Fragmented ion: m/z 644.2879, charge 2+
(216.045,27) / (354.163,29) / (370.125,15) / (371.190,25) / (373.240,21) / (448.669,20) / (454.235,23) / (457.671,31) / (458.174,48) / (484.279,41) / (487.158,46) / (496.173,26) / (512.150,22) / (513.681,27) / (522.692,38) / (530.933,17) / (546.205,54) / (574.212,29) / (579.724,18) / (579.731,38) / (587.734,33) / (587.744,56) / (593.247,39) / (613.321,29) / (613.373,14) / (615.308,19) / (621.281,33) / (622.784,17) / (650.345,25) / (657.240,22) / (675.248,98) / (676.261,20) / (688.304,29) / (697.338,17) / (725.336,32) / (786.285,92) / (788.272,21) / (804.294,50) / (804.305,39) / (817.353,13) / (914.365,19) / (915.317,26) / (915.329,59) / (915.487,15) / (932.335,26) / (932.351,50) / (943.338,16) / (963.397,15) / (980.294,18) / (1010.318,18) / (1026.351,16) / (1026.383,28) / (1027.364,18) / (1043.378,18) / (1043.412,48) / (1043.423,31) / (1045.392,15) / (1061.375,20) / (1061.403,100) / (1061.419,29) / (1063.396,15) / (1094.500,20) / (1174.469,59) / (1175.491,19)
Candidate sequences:
1. ILEQEEY(+79.97)QR (99%)
Elemental formula: C52H83N14O22P; Calculated monoisotopic mass: 1286.5544 Da; Mass error: +5.3 ppm; Intensity explained: 44%; Backbone bonds with an ion: 6 of 8; Measured neutral mass: 1286.561 Da
Peak assignments: y6-H2O 2+ 457.671, y6-NH3 2+ 458.174, b4 484.279, y7-NH3 2+ 522.692, y3 546.205, y8 2+ 587.744, b5 613.321, y4-H2O 657.240, y4 675.248, b6-NH3 725.336, y5-H2O 786.285, y5 804.294, y6-NH3 915.329, y6 932.351, y7-H2O 1043.378, y7 1061.403, y8 1174.469

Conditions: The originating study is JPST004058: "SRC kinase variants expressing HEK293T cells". Sample: Homo sapiens. Lysate digested with EasyPep Mini kit; phosphopeptides enriched with High-Select TiO2 kit; LC-MS/MS. Sample details: strain: HEK293T; material: cell lysate; extract: TiO2 phosphopeptide enrichment. The proteins underwent trypsin digestion.